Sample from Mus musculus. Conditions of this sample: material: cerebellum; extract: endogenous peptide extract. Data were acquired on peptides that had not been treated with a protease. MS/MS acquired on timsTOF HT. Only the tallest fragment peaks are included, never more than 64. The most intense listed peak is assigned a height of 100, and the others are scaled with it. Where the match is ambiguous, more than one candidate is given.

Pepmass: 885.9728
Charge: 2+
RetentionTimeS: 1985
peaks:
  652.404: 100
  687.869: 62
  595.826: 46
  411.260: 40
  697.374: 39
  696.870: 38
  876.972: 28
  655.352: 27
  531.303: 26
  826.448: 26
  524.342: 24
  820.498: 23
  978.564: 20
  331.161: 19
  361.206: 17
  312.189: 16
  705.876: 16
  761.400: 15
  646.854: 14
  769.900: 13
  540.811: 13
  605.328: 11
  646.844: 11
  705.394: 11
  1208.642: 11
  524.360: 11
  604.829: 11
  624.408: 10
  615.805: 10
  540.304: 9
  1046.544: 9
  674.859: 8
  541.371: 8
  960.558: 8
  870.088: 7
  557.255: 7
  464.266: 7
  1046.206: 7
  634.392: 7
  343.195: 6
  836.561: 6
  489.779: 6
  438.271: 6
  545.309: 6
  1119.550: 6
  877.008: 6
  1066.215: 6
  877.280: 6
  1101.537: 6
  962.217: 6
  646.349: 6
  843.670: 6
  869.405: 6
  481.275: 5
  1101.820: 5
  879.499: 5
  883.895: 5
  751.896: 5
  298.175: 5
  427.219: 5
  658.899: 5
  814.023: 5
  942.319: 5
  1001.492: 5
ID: TPIVIQPASATETTQLT - 90%
Theoretical neutral mass: 1769.9411 Da
Share of listed intensity explained: 38%
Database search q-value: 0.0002
Species: Mus musculus
Observed mass: 1769.931 Da
Order taken from the database: T1-I3, P7-A8, S9-A10, T11-E12, Q15-T17
Peak assignments: 312.189 = b3; 331.161 = int. TTQ; 343.195 = y3-H2O; 361.206 = y3; 411.260 = b4; 438.271 = int. VIQP; 524.342 = b5; 557.255 = int. PASATE; 624.408 = a6; 634.392 = b6-H2O; 652.404 = b6; 820.498 = b8; 876.972 = p-H2O^2; 960.558 = b10-H2O; 978.564 = b10; 1101.537 = y11-H2O; 1119.550 = y11; 1208.642 = b12